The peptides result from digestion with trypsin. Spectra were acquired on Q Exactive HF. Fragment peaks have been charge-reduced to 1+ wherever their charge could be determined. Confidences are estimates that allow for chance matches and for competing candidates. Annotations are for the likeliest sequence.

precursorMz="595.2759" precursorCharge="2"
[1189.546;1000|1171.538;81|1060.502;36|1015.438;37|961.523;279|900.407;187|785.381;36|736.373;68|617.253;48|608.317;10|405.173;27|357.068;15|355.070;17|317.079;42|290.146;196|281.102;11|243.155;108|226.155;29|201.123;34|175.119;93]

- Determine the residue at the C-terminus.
  R = arginine.

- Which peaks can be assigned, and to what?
  y1 +R = 175.119 | y2 +D = 290.146 | y3 +D = 405.173 | y5 +PD = 617.253 | y9 = 1060.502 | b7 = 785.381 | b8 +D = 900.407 | b9 +D = 1015.438 | p = 1189.546

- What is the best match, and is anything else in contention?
  1) ESSLRPDDDR [very high]

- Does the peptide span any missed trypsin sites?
  None were missed.